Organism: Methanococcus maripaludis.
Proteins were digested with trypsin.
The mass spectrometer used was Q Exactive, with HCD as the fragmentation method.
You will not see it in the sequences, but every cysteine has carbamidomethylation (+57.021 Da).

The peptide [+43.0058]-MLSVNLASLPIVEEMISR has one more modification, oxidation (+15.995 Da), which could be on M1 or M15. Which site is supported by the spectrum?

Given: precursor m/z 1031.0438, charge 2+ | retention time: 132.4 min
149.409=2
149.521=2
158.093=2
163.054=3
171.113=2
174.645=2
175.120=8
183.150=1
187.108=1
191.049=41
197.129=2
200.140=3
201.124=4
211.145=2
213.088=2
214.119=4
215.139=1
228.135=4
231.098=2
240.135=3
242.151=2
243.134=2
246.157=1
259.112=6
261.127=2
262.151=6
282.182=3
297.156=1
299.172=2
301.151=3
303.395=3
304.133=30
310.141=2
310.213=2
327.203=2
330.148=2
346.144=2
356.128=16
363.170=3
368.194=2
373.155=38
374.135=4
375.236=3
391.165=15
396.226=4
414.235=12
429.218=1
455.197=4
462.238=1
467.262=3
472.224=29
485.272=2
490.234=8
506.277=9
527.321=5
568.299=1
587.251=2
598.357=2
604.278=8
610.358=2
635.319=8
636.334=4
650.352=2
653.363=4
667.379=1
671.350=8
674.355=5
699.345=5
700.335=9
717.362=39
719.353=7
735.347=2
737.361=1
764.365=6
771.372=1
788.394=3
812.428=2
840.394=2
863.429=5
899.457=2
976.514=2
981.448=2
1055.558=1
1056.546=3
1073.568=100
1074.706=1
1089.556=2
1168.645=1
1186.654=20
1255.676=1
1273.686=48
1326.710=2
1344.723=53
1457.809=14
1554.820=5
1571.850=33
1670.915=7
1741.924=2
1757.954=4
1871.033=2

The modified residue is M1: [+43.0058]-M[+15.9949]LSVNLASLPIVEEMISR. There is a fit between y(9) at 1073.568, y(11) at 1273.686 and y(12) at 1344.723 and M1, and none between y(9) at 1073.568, y(11) at 1273.686 and y(12) at 1344.723 and M15.

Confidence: 90%
Explained peaks: y(1) at 175.120; y(2) at 262.151; y(3) at 375.236; y(4) at 506.277; y(5) at 635.319; y(6) at 764.365; y(7) at 863.429; y(8) at 976.514; y(9) at 1073.568; y(10) at 1186.654; y(11) at 1273.686; y(12) at 1344.723; y(13) at 1457.809; y(14) at 1571.850; y(15) at 1670.915; y(16) at 1757.954; y(17) at 1871.033; b(1) at 191.049; b(2) at 304.133; b(3) at 391.165; b(4) at 490.234; b(5) at 604.278; b(6) at 717.362; b(7) at 788.394; y(1)-NH3 at 158.093; y(9)-H2O at 1055.558; y(9)-NH3 at 1056.546; y(10)-H2O at 1168.645; y(11)-H2O at 1255.676; y(12)-H2O at 1326.710; y(14)-NH3 at 1554.820; b(2)-CH4SO at 240.135; b(3)-H2O at 373.155; b(4)-H2O at 472.224; b(5)-NH3 at 587.251; b(6)-CH4SO at 653.363; b(6)-H2O at 699.345; b(6)-NH3 at 700.335; b(7)-NH3 at 771.372; a(1) at 163.054; a(3) at 363.170; a(4) at 462.238; int LP-CO at 183.150; int SV at 187.108; int NL-CO at 200.140; int LS at 201.124; int LP at 211.145; int VN at 214.119; int NL at 228.135; int NLA at 299.172; int SVN at 301.151; int PIV at 310.213; int VNL at 327.203; int LSVN at 414.235; int PIVEE at 568.299